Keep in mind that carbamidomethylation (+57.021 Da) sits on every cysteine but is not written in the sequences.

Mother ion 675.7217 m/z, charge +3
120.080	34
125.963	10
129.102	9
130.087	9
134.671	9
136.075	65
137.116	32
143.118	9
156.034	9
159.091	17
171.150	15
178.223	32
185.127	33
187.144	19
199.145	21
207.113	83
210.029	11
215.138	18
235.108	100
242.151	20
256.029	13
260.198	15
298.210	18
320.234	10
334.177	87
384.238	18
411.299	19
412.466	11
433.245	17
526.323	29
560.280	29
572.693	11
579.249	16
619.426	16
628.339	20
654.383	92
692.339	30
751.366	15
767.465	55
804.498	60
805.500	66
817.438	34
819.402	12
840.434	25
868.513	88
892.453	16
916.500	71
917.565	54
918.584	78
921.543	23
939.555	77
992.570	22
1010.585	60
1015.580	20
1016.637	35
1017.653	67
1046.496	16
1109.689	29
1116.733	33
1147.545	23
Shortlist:
1. LK[Label:13C(6)15N(2)]QEYFVVAATLQDIIR[Label:13C(6)15N(4)] - very high, 99%
Mods: a heavy SILAC label on K2 and a heavy SILAC label on R17
Calculated mass: 2024.1425 Da
Error: +0.4 ppm
Backbone bonds with an ion: 11 of 16
Measured neutral mass: 2024.143 Da
Ion assignments:
120.080	34 "F immonium"
125.963	10 "n/a"
129.102	9 "n/a"
130.087	9 "n/a"
134.671	9 "n/a"
136.075	65 "Y immonium"
137.116	32 "n/a"
143.118	9 "n/a"
156.034	9 "n/a"
159.091	17 "n/a"
171.150	15 "n/a"
178.223	32 "n/a"
185.127	33 "y1"
187.144	19 "n/a"
199.145	21 "n/a"
207.113	83 "n/a"
210.029	11 "n/a"
215.138	18 "n/a"
235.108	100 "n/a"
242.151	20 "internal VAA"
256.029	13 "n/a"
260.198	15 "n/a"
298.210	18 "y2"
320.234	10 "n/a"
334.177	87 "n/a"
384.238	18 "y6++"
411.299	19 "y3"
412.466	11 "n/a"
433.245	17 "n/a"
526.323	29 "y4"
560.280	29 "n/a"
572.693	11 "n/a"
579.249	16 "n/a"
619.426	16 "n/a"
628.339	20 "n/a"
654.383	92 "y5"
692.339	30 "n/a"
751.366	15 "n/a"
767.465	55 "y6"
804.498	60 "n/a"
805.500	66 "n/a"
817.438	34 "b6"
819.402	12 "n/a"
840.434	25 "n/a"
868.513	88 "y7"
892.453	16 "n/a"
916.500	71 "b7"
917.565	54 "n/a"
918.584	78 "n/a"
921.543	23 "y8-H2O"
939.555	77 "y8"
992.570	22 "y9-H2O"
1010.585	60 "y9"
1015.580	20 "b8"
1016.637	35 "n/a"
1017.653	67 "n/a"
1046.496	16 "n/a"
1109.689	29 "n/a"
1116.733	33 "n/a"
1147.545	23 "n/a"

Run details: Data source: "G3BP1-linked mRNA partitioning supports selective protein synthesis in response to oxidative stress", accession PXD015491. Sampled organism(s): Homo sapiens. Conditions of this sample: strain: PC-3; material: cells; extract: streptavidin pull-down of APEX-biotinylated proteins; silac mix: light empty-vector APEX control and heavy APEX-G3BP1. Proteins were proteolysed with trypsin. Measured on Orbitrap Fusion Lumos (HCD).